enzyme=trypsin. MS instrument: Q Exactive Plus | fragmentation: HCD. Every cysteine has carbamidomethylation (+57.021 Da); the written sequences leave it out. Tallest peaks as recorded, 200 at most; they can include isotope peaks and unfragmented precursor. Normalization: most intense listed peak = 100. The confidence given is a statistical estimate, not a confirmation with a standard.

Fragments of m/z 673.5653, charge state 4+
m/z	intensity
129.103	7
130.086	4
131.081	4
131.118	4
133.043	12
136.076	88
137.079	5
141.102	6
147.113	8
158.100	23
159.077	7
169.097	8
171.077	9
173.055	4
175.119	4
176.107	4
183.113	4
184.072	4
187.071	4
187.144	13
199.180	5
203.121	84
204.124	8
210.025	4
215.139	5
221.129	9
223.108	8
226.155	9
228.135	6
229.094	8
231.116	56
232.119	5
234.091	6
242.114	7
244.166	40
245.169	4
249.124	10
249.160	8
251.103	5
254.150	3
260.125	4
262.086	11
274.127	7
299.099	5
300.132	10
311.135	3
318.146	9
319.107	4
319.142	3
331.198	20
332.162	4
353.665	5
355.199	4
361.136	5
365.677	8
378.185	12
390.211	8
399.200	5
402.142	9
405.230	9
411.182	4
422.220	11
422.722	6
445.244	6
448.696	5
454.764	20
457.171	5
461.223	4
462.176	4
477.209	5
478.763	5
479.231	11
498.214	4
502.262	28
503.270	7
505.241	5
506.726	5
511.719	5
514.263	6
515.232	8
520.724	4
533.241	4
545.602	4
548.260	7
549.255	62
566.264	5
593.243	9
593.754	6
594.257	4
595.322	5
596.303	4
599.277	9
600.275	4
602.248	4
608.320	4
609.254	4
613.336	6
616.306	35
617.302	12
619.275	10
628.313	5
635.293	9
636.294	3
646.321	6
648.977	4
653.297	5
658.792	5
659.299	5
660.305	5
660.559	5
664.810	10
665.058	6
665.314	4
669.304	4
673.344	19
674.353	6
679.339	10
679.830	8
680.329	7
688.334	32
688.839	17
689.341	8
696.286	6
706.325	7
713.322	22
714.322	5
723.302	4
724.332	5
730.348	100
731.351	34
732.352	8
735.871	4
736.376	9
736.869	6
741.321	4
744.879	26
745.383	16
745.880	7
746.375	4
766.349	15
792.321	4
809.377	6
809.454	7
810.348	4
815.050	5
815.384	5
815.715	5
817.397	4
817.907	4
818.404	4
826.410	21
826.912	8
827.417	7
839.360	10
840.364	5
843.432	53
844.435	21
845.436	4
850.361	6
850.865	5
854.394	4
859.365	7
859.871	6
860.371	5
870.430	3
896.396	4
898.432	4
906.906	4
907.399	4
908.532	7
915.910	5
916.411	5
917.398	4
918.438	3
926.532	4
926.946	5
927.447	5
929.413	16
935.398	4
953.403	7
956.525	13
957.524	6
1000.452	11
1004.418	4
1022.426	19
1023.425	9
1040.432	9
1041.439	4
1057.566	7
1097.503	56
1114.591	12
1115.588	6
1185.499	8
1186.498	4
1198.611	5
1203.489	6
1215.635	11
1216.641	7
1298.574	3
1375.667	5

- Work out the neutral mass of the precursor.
  2690.232 Da, which is the difference m/z − 1.00728 multiplied by 4.

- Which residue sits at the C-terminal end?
  It is lysine (K).

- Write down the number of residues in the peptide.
  A total of 26 residues.

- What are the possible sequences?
  MVFTSSADGGSYICTGTLLNNGNSPK
Estimated confidence: firm, 99%

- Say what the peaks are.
  730.348 -> y7, 136.076 -> imm Y, 203.121 -> a2, 231.116 -> b2, 843.432 -> y8, 244.166 -> y2, 616.306 -> y6, 731.351 -> y7+i, 688.334 -> y13^2, 502.262 -> y5, 744.879 -> y14^2, 713.322 -> y7-NH3, 826.410 -> y15^2, 844.435 -> y8+i, 331.198 -> y3, 1022.426 -> b11-H2O, 688.839 -> y13^2+i, 745.383 -> y14^2+i, 956.525 -> y9, 187.144 -> int TL-CO, 378.185 -> b3, 1114.591 -> y11, 133.043 -> imm C(cam), 479.231 -> b4, 422.220 -> y8^2, 262.086 -> int CT, 1215.635 -> y12, 249.124 -> int FT, 839.360 -> b8, 226.155 -> y2-H2O, 1040.432 -> b11, 221.129 -> int FT-CO, 1023.425 -> b11-H2O+i, 599.277 -> y6-NH3, 365.677 -> y7^2, 689.341 -> y13^2+2i, 204.124 -> a2+i, 229.094 -> int NN, 223.108 -> int SY-CO, 732.352 -> y7+2i, 1185.499 -> b12-H2O, 826.912 -> y15^2+i, 147.113 -> y1, 129.103 -> y1-H2O, 827.417 -> y15^2+2i, 745.880 -> y14^2+2i, 159.077 -> int SA, 953.403 -> b10, 1057.566 -> y10, 1216.641 -> y12+i, 706.325 -> b7-H2O, 242.114 -> int TGT-H2O, 503.270 -> y5+i, 957.524 -> y9+i, 1203.489 -> b12, 422.722 -> y8^2+i, 445.244 -> y4, 234.091 -> int CT-CO, 228.135 -> int LN, 1115.588 -> y11+i, 714.322 -> y7-NH3+i, 251.103 -> int SY, 399.200 -> int LNNG, 653.297 -> b6, 232.119 -> b2+i, 215.139 -> int TL, 137.079 -> imm Y+i, 478.763 -> y9^2, 724.332 -> b7, 1375.667 -> y13, 1198.611 -> y12-NH3, 926.946 -> y18^2, 566.264 -> b5, 927.447 -> y18^2+i, 840.364 -> b8+i, 361.136 -> int SSAD, 935.398 -> b10-H2O, 187.071 -> int AD, 746.375 -> y14^2+3i, 898.432 -> y17^2, 1186.498 -> b12-H2O+i, 260.125 -> int TGT, 130.086 -> y1-NH3, 845.436 -> y8+2i, 608.320 -> y12^2, 131.081 -> int SA-CO, 669.304 -> precursor-NH3^4, 319.107 -> int CTG, 173.055 -> int DG, 735.871 -> y14-H2O^2, 817.397 -> y15-H2O^2, 245.169 -> y2+i, 1041.439 -> b11+i, 600.275 -> y6-NH3+i, 461.223 -> b4-H2O, 918.438 -> y18-NH3^2, 1298.574 -> b13-H2O

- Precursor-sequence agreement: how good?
  Against the calculated m/z of 673.5652, the error is +0.2 ppm.

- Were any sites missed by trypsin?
  None present.